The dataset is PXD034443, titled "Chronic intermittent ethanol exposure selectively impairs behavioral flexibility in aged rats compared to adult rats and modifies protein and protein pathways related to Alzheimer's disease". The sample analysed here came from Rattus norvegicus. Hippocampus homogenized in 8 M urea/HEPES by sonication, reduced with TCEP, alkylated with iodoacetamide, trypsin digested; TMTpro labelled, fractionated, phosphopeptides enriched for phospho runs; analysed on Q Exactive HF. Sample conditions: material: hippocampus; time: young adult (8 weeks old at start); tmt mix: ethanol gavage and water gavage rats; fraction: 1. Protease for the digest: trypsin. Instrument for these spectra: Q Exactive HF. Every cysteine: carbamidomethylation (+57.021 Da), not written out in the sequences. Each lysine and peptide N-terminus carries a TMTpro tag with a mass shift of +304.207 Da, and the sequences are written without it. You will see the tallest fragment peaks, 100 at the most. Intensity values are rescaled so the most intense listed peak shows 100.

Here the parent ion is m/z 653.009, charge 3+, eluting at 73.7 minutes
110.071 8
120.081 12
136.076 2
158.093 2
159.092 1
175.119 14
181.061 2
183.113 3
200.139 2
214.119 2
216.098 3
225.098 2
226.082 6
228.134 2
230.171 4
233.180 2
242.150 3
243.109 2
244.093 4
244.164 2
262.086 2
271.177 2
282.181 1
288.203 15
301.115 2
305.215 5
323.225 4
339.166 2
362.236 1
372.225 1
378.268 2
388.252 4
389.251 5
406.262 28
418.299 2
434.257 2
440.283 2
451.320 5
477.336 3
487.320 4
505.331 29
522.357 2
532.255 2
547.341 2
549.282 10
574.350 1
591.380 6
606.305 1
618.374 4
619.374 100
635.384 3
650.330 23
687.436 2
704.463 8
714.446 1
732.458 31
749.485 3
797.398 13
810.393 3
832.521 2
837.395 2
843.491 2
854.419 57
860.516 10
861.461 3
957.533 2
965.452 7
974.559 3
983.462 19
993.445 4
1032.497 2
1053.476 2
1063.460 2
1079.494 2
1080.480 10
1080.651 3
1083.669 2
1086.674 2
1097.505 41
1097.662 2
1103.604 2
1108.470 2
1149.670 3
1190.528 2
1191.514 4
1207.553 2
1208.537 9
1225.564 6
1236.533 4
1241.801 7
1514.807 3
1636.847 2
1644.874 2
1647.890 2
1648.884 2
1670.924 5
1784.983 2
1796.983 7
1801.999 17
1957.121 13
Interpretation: TVNLQNEGFTCTIR
Match confidence: 99%
Elemental formula: C77[13C]7H138N22[15N]2O27S | Bonds covered: 13 of 13 | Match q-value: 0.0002 | From protein: Teneurin transmembrane protein 4 (Tenm4, A0ABK0LJN5) | Taxon: Rattus norvegicus | Precursor neutral mass: 1956.005 Da
Labelled peaks: 120.081 [imm F], 158.093 [y1-17], 175.119 [y1], 200.139 [internal-NL-28], 214.119 [internal-VN], 216.098 [internal-NE-28], 226.082 [internal-NE-18], 228.134 [internal-NL], 242.150 [internal-LQ], 243.109 [internal-QN], 244.093 [internal-NE], 262.086 [internal-TC], 271.177 [y2-17], 288.203 [y2], 301.115 [internal-NEG], 305.215 [intact tag], 372.225 [y3-17], 378.268 [a1], 389.251 [y3], 406.262 [b1], 477.336 [a2], 487.320 [b2-18], 505.331 [b2], 532.255 [y4-17], 549.282 [y4], 591.380 [a3], 619.374 [b3], 650.330 [y5], 704.463 [a4], 714.446 [b4-18], 732.458 [b4], 797.398 [y6], 832.521 [a5], 837.395 [y7-17], 843.491 [b5-17], 854.419 [y7], 860.516 [b5], 957.533 [b6-17], 965.452 [y8-18], 974.559 [b6], 983.462 [y8], 1079.494 [y9-18], 1080.480 [y9-17], 1097.505 [y9], 1103.604 [b7], 1207.553 [y10-18], 1208.537 [y10-17], 1225.564 [y10]